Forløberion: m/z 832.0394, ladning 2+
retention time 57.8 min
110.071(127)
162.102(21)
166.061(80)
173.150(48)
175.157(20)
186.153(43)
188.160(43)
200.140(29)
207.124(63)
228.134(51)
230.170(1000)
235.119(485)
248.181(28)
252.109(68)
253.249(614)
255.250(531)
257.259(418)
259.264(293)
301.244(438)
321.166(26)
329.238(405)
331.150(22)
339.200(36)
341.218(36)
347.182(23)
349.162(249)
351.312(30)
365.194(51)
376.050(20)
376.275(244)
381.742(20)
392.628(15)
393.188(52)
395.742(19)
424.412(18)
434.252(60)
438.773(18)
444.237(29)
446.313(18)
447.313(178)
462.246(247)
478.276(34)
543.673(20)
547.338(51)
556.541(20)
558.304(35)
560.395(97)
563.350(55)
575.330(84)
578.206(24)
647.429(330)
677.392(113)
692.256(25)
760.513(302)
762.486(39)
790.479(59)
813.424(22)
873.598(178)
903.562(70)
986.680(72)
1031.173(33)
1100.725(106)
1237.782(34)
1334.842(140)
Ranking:
1. (+229.16)-VPHNIIISLAK(+229.16): 99%
Mods: a TMT 6/10/11-plex tag on the N-terminus and a TMT 6/10/11-plex tag on K11
Formula: C72[13C]8H137N17[15N]2O18
Calculated mass: 1662.0598 Da
Precursor mass error: +2.7 ppm
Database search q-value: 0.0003
Protein match: Water stress and hypersensitive response domain-containing protein (KIW84_033486, A0A9D4XVY5)
Protein positions: 226-236
Species: Pisum sativum
Order not fixed by the main ion series: none
Peak assignments: imm H 110.071, intact tag 230.170, a1 301.244, b1 329.238, internal-NII 341.218, internal-PHN 349.162, internal-HNI 365.194, y1 376.275, b5 2+ 395.742, y2 447.313, internal-PHNI 462.246, internal-HNII 478.276, y3 560.395, b3 563.350, internal-PHNII 575.330, y4 647.429, b4 677.392, y5 760.513, a5 762.486, b5 790.479, y6 873.598, b6 903.562, y7 986.680, y8 1100.725, y9 1237.782, y10 1334.842

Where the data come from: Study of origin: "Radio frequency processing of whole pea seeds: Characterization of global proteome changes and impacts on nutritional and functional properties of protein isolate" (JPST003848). The material is from Lathyrus oleraceus subsp. oleraceus. Conditions of this sample: material: seed protein isolate. Proteins were proteolysed with trypsin. The peptides were measured on Q Exactive.